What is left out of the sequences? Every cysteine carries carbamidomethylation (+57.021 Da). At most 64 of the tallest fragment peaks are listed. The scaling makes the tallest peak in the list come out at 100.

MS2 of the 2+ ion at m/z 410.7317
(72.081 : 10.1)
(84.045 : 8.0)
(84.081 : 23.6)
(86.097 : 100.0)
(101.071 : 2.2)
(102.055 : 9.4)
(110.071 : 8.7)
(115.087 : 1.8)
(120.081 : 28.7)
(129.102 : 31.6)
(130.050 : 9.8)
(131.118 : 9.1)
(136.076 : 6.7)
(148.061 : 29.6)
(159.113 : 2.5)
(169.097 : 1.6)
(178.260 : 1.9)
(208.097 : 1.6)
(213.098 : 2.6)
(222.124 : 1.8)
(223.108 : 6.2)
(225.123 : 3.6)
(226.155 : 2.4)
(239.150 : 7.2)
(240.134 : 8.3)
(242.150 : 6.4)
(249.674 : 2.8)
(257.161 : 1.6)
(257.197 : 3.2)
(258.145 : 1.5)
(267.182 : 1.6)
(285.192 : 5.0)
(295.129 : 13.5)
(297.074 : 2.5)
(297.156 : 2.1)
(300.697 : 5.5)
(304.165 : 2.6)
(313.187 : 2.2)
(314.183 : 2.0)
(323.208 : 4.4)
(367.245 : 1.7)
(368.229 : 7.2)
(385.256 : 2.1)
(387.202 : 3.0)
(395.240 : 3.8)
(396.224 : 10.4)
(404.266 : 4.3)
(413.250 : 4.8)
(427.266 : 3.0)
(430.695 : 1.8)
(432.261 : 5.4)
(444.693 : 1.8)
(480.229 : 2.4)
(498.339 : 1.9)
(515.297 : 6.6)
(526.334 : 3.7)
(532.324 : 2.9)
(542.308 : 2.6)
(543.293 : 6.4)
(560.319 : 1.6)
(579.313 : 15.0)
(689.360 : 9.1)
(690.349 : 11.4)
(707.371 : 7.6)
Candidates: {"IQKGVFE": 0.98}
Elemental formula: C38H61N9O11 | Calculated monoisotopic mass: 819.4491 Da | Precursor mass error: -0.3 ppm | Matched intensity: 64% | Backbone bonds with an ion: 5 of 6 | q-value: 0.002 | Source protein: Stress-70 protein, mitochondrial (HSPA9, P38646) | Protein positions: 257-263 | Taxon: Homo sapiens
Peak identities: 72.081 Imm-V, 84.045 Imm-E-18, 84.081 Imm-K-17, 86.097 Imm-L/I, 101.071 Imm-Q, 102.055 Imm-E, 120.081 Imm-F, 130.050 y1-18, 148.061 y1, 225.123 b2-17, 242.150 b2, 257.161 internal-QK, 285.192 internal-KGV, 295.129 y2, 304.165 internal-GVF, 314.183 internal-QKG, 413.250 internal-QKGV, 427.266 b4, 432.261 internal-KGVF, 498.339 a5, 526.334 b5, 579.313 y5, 689.360 y6-18, 690.349 y6-17, 707.371 y6

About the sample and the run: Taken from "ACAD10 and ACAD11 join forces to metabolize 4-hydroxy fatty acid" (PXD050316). organism=Homo sapiens. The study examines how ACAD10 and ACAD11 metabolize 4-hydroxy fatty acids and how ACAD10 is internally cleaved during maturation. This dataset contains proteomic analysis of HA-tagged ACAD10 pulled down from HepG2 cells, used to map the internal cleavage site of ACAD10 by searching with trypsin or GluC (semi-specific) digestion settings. Experimental condition: material: cell lysate affinity pull-down; extract: anti-HA pull-down. Enzyme used for proteolysis: Glu-C. MS2 spectra: HCD, acquired on Orbitrap Fusion Lumos.